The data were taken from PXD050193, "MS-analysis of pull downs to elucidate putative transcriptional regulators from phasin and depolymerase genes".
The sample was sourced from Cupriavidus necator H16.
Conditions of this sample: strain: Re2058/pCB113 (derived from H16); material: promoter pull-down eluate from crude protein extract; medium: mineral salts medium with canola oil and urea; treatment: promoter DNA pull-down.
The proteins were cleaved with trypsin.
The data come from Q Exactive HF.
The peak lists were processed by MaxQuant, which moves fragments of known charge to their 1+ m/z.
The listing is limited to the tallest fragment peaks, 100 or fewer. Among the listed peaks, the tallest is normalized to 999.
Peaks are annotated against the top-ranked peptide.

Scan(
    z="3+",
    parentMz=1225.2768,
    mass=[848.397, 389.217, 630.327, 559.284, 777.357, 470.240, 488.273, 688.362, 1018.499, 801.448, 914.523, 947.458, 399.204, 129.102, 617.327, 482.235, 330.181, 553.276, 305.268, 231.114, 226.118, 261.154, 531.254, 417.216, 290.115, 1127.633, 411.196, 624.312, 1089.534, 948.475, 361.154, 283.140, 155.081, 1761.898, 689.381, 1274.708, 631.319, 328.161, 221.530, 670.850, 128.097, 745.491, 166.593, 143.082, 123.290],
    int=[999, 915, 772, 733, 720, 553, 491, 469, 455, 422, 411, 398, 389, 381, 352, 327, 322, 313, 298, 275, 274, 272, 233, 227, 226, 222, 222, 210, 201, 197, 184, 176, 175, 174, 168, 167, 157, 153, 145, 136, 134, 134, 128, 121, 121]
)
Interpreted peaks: 848.397 b9 | 389.217 y4 | 630.327 b7 | 559.284 b6 | 777.357 b8 | 470.240 b5-H2O | 688.362 y7 | 1018.499 b11 | 801.448 y8 | 914.523 y9 | 947.458 b10 | 399.204 b4-H2O | 129.102 y1-H2O | 617.327 y6 | 330.181 b3 | 231.114 b2 | 226.118 APG internal | 261.154 y2 | 417.216 b4 | 290.115 AAM(+15.99) internal | 1127.633 y11 | 411.196 PGAGGA internal | 1089.534 b12 | 361.154 AAAM(+15.99) internal | 283.140 PGAG internal | 155.081 PG internal | 1761.898 y16 | 1274.708 y12 | 143.082 AA internal
Possible sequences:
- (+26.02)-FGVSAAAM(+15.99)AVAAAPGAGGAAAAEEQTEFNVILAEVGANK | probable
Intensity explained: 77%
Cleavages seen: 19 of 38
From protein: Large ribosomal subunit protein bL12 (rplL, Q0K605)
Residues: 31-69
Observed mass: 3672.809 Da
Residues the ladder does not order: F1-G2, A13-E23, E24-E27, N29-V30, E34-V35, G36-A37, N38-K39